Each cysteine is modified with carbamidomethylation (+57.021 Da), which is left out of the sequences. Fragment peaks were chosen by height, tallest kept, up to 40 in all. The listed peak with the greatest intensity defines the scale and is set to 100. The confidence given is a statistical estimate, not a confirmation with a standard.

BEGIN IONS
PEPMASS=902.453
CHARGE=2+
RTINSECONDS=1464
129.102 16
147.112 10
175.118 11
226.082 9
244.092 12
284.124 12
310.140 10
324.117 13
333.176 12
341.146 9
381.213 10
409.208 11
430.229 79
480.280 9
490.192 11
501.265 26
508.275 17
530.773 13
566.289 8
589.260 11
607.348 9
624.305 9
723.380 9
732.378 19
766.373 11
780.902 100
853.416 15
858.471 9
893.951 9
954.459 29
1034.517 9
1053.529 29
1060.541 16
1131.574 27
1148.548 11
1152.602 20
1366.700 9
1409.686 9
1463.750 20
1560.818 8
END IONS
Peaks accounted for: y1 +K at 147.112 | y3 +GE at 333.176 | y4 +P at 430.229 | y5 +A at 501.265 | y7 +HQ at 766.373 | y8 +S at 853.416 | y9 +T at 954.459 | y10 +V at 1053.529 | y11 +V at 1152.602 | y13 +S(fo)V at 1366.700 | y14 +P at 1463.750 | y14^2+ at 732.378 | y15 +P at 1560.818 | y15^2+ at 780.902 | b2 +QD at 244.092 | b3 +P at 341.146 | y1-H2O at 129.102 | y14-H2O^2+ at 723.380 | b2-H2O at 226.082 | b3-NH3 at 324.117 | int PGE at 284.124 | int DPP at 310.140 | int PPS(fo)V at 409.208 | int PPS(fo)VV at 508.275 | int PPS(fo)VVV at 607.348
Possible sequences: {"QDPPS(fo)VVVTSHQAPGEK": "fairly confident"}
Modified residues: formylation on S5 | Elemental formula: C77H122N22O28 | Explained intensity: 75% | Bonds covered: 12 of 16 | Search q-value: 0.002 | Protein: Zinc-alpha-2-glycoprotein (AZGP1, P25311)

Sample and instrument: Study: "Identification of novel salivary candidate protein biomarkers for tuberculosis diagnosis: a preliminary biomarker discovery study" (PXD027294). The sample was taken from Homo sapiens. Protein digestion was performed with trypsin. Fragmentation: HCD; instrument: Q Exactive.